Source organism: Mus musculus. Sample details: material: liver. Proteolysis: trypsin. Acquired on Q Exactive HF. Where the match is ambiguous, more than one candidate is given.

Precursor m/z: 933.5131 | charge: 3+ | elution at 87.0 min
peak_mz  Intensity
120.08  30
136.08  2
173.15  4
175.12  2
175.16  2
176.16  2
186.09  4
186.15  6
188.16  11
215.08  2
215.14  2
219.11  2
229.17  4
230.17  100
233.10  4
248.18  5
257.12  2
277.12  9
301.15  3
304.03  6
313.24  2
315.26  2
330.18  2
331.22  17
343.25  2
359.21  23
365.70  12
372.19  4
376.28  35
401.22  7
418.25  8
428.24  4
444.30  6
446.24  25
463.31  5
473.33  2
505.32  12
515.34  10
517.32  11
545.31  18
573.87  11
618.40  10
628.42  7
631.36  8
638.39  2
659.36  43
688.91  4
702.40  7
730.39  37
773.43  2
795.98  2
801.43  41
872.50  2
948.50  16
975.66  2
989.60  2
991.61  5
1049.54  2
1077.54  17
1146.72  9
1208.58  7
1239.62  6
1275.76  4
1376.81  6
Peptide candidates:
1. (tmt)-ESVNAAFEMTLTEGNK(tmt)LEK(tmt), probability 99%
Formula: C114[13C]12H207N26[15N]3O39S
Monoisotopic mass: 2797.5140 Da
Precursor mass error: +1.2 ppm
Explained intensity: 82%
Bond coverage: 16 of 18
Source protein: Enoyl-CoA hydratase, mitochondrial (Echs1, Q8BH95)
Position in protein: 242-260
Species: Mus musculus
Order not fixed by the main ion series: T10-L11, G14-N15
Labelled peaks:
376.28,y(1)
505.32,y(2)
618.40,y(3)
975.66,y(4)
1146.72,y(6)
573.87,y(6)^2+
1275.76,y(7)
638.39,y(7)^2+
1376.81,y(8)
688.91,y(8)^2+
795.98,y(10)^2+
359.21,b(1)
446.24,b(2)
545.31,b(3)
659.36,b(4)
730.39,b(5)
801.43,b(6)
948.50,b(7)
1077.54,b(8)
1208.58,b(9)
428.24,b(2)-18
331.22,a(1)
418.25,a(2)
517.32,a(3)
631.36,a(4)
702.40,a(5)
773.43,a(6)
1049.54,a(8)
186.09,int NA
215.08,int MT-18
215.14,int TL
219.11,int AF
233.10,int MT
257.12,int NAA
277.12,int FE
301.15,int SVN
372.19,int SVNA
120.08,immonium F
230.17,whole tag